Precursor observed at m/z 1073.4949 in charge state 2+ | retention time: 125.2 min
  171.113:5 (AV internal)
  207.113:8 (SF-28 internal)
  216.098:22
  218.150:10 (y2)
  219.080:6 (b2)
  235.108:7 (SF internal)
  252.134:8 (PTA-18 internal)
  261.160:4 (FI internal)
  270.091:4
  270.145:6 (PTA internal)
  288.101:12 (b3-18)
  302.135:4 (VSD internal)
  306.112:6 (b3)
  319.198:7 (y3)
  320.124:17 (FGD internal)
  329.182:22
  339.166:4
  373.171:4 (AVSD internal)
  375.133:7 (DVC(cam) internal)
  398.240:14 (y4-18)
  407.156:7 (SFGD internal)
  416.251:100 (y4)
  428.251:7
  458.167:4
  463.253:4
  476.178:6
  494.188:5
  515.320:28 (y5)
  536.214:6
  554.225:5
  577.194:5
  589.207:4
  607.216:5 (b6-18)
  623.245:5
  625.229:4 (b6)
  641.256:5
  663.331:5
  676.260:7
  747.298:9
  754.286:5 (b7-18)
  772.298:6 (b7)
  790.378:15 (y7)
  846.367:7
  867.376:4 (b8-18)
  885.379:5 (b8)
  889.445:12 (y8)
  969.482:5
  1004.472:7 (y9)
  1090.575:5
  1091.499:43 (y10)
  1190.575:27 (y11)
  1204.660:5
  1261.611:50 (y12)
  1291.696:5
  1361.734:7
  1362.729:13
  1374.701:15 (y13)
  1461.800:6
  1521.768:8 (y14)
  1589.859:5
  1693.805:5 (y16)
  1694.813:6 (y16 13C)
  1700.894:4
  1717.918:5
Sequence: MSSFGDFIAVSDVC(cam)DVPTAK
Match probability: 99%
Mods: carbamidomethylation on C14 | Error: -0.3 ppm | Share of listed intensity explained: 71% | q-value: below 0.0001 | Protein: Bifunctional purine biosynthesis protein ATIC (atic, A0A8C4HZM3) | Position in protein: 316-335
Looks chimeric with: SQLVQQVASINSLLEASQTK [z=2] - b2 216.098, b3 329.182, b4 428.251, y4 463.253, y6 663.331, y10 1090.575, y13 1361.734

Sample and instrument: The specimen is from Dicentrarchus labrax. Recorded for this sample: material: liver; time: 85 days of feeding. Proteins were proteolysed with trypsin. Instrument: Q Exactive.